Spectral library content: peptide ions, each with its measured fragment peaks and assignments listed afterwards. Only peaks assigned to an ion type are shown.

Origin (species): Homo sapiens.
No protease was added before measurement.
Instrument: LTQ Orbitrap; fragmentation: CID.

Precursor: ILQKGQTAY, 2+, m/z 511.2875
182.0811 280 y(1)
199.1806 250 a(2)
227.1752 298 b(2)
355.2347 173 b(3)
411.7449 423 b(8)-H2O(2+)
412.2402 224 b(8)-NH3(2+)
420.7512 384 b(8)(2+)
502.2818 490 precursor-H2O(2+)
502.7767 308 precursor-NH3(2+)
667.3420 304 y(6)
668.4079 276 b(6)
769.4576 211 b(7)
778.3753 241 y(7)-NH3
795.4000 989 y(7)
840.4942 999 b(8)
P(correct): 99%

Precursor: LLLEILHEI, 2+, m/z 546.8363
199.1806 141 a(2)
227.1752 149 b(2)
243.1336 82 y(2)-H2O
398.2029 296 y(3)
433.7528 109 y(7)(2+)
469.3026 138 b(4)
511.2867 241 y(4)
537.8312 85 precursor-H2O(2+)
582.3838 179 b(5)
624.3715 237 y(5)
695.4700 176 b(6)
753.4135 304 y(6)
832.5305 119 b(7)
866.4977 999 y(7)
961.5727 114 b(8)
P(correct): 99%